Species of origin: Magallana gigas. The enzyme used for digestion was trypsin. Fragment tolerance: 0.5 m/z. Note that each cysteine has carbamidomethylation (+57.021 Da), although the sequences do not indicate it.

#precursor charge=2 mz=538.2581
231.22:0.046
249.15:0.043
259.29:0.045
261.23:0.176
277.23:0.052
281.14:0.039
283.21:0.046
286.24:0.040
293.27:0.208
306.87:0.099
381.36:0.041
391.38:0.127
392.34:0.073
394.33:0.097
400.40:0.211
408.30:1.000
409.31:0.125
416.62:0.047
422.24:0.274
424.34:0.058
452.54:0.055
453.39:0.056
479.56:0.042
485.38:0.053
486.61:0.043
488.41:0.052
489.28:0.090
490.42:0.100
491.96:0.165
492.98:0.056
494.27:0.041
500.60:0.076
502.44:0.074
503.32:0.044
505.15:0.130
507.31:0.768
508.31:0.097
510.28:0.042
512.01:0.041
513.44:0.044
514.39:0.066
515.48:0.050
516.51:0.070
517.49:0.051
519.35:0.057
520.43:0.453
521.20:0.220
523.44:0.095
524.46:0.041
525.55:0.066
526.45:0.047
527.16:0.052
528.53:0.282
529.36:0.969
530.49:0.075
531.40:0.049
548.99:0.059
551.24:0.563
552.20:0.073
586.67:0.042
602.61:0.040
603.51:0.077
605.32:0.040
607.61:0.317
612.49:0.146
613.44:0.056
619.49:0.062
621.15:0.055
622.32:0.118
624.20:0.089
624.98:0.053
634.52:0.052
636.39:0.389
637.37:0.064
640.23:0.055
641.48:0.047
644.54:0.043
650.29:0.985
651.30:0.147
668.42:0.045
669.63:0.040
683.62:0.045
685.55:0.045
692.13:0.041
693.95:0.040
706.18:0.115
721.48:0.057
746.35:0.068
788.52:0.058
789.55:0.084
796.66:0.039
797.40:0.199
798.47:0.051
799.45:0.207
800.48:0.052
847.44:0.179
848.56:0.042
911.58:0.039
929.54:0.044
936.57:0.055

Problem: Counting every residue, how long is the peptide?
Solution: It contains 8 residues.

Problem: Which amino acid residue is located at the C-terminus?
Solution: It is lysine (K).

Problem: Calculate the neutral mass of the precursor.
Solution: The m/z less the proton mass (1.00728), all multiplied by 2, is 1074.502 Da.

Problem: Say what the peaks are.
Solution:
261.23: y2
408.30: y3
507.31: y4
636.39: y5
799.45: y6
400.40: y6^2
277.23: b2
668.42: b5
489.28: y4-18
422.24: b3-18
551.24: b4-18
650.29: b5-18
797.40: b6-18
249.15: a2
529.36: precursor-18^2
409.31: y3 13C
508.31: y4 13C
552.20: b4-18 13C
637.37: y5 13C
651.30: b5-18 13C
798.47: b6-18 13C
800.48: y6 13C

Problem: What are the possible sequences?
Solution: EFYEVFNK
How sure: 99%
Runners-up: none in contention

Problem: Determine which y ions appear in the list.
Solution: y2, y3, y4, y5 and y6.

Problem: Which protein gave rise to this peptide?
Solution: W2 domain-containing protein (A0A8W8N441), residues 162 to 169.